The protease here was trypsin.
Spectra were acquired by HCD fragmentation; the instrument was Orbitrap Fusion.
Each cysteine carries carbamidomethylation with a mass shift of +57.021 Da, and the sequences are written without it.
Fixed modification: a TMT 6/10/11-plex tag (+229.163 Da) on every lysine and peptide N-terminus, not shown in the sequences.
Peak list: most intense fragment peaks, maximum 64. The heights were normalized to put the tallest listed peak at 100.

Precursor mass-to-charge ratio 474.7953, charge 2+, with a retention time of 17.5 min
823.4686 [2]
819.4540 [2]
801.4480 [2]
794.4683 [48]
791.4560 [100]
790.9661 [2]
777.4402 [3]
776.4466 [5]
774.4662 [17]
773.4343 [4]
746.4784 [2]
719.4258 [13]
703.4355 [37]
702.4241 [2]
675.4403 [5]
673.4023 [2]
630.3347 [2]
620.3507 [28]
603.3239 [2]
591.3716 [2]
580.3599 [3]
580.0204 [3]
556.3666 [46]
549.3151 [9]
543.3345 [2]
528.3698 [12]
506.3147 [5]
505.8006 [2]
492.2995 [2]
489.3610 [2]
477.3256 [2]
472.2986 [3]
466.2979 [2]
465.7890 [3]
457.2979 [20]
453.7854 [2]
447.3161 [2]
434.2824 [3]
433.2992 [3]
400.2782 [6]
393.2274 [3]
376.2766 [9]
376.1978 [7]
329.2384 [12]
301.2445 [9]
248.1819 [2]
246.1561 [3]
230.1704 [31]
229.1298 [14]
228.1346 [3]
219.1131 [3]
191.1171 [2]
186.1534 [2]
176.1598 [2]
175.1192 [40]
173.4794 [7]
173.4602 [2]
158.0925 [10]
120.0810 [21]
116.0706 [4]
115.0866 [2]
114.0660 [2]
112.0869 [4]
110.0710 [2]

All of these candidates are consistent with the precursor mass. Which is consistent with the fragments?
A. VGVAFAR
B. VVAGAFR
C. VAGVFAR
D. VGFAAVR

C, namely VAGVFAR. Count the b and y ions that match: 8 for A, 6 for B, 12 for C and 4 for D.

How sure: 0.99
Peak assignments: 175.1192 y1, 246.1561 y2, 393.2274 y3, 492.2995 y4, 549.3151 y5, 620.3507 y6, 329.2384 b1, 400.2782 b2, 457.2979 b3, 556.3666 b4, 703.4355 b5, 774.4662 b6, 158.0925 y1-NH3, 229.1298 y2-NH3, 376.1978 y3-NH3, 603.3239 y6-NH3, 301.2445 a1, 528.3698 a4, 675.4403 a5, 746.4784 a6, 465.7890 precursor-H2O^2+, 191.1171 internal FA-CO, 219.1131 internal FA, 228.1346 internal AGV, 112.0869 imm. R-NH3, 120.0810 imm. F, 230.1704 cleaved tag